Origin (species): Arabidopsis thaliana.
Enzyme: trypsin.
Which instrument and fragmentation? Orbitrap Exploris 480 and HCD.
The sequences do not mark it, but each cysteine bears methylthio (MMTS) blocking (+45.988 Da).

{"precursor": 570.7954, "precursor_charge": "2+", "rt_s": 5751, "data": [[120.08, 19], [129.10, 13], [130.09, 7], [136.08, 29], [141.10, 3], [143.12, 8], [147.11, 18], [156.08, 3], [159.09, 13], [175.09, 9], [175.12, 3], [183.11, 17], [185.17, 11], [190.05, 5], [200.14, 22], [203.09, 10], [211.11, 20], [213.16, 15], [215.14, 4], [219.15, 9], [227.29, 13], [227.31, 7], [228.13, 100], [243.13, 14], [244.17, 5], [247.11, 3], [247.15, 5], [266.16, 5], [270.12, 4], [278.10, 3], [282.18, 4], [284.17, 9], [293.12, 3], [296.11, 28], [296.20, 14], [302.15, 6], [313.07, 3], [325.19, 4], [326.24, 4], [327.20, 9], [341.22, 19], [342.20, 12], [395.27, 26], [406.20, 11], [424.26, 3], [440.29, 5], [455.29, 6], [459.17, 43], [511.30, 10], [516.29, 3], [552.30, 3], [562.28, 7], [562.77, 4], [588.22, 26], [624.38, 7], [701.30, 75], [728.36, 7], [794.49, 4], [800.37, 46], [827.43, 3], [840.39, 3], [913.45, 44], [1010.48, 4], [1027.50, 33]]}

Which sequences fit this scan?
INLVLEYCK
Estimated probability: 99%

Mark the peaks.
129.10 y1-18, 130.09 y1-17, 136.08 immonium Y, 147.11 y1, 185.17 int LV-28, 200.14 a2, 211.11 b2-17, 213.16 int LV, 215.14 int LE-28, 228.13 b2, 243.13 int LE, 278.10 y2-18, 293.12 int EY, 296.11 y2, 313.07 int YC, 326.24 int LVL, 327.20 int NLV, 341.22 b3, 342.20 int VLE, 406.20 int LEY, 440.29 b4, 455.29 int LVLE, 459.17 y3, 562.28 p-17^2+, 588.22 y4, 701.30 y5, 800.37 y6, 913.45 y7, 1010.48 y8-17, 1027.50 y8

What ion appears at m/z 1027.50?
What appears at m/z 1027.50 is y8, namely the last 8 residues (NLVLEYCK), charge 1+.